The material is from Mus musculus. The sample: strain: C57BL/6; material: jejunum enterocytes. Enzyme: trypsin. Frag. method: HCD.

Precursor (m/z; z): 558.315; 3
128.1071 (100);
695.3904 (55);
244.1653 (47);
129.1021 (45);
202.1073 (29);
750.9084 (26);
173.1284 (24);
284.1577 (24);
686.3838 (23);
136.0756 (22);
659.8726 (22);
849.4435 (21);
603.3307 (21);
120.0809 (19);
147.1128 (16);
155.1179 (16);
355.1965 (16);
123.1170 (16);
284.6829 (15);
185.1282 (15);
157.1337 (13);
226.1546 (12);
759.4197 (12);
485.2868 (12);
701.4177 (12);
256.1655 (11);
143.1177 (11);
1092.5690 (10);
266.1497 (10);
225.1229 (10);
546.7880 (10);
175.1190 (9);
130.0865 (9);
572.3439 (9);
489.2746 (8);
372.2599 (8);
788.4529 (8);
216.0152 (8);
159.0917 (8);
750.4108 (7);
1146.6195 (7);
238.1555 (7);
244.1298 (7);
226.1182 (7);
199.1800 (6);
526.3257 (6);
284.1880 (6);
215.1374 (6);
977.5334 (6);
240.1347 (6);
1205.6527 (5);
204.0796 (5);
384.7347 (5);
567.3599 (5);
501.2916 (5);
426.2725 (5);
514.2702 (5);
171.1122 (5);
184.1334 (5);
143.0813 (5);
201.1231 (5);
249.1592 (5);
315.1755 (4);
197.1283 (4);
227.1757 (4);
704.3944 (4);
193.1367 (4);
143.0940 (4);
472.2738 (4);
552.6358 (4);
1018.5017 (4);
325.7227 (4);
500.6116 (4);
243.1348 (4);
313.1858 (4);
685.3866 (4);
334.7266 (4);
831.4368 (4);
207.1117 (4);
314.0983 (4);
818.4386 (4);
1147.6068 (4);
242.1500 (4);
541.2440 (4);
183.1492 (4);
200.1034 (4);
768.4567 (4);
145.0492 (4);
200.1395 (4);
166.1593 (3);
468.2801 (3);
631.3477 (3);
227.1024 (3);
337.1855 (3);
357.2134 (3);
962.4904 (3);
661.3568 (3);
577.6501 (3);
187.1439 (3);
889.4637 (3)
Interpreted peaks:
128.1071: a1
129.1021: y1-H2O
130.0865: y1-NH3
136.0756: imm. Y
147.1128: y1
157.1337: internal AL-CO
185.1282: internal AL
199.1800: internal LL-CO
200.1034: internal QA
226.1546: y2-H2O
227.1757: internal LL
242.1500: y4-H2O^2+
244.1298: internal DK
244.1653: y2
256.1655: a2
266.1497: b2-H2O
284.1577: b2
313.1858: internal QAL
337.1855: b3-H2O
355.1965: b3
357.2134: internal LDK
372.2599: y3
426.2725: internal QALL
468.2801: b4
489.2746: y8^2+
546.7880: y9^2+
552.6358: parent-NH3^3+
572.3439: y5
603.3307: y10^2+
659.8726: y11^2+
686.3838: y6
695.3904: y12^2+
750.4108: y13-H2O^2+
750.9084: y13-NH3^2+
759.4197: y13^2+
831.4368: y7-H2O
849.4435: y7
977.5334: y8
1092.5690: y9
1205.6527: y10
Possible sequences:
#1 [+42.0106]-IQALLDKYNAEKPK, 0.85
Calculated monoisotopic mass: 1671.9196 Da
Bonds covered: 12 of 13
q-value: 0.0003
Source protein: Catalase (Cat, P24270)
Protein positions: 493-506
Measured neutral mass: 1671.923 Da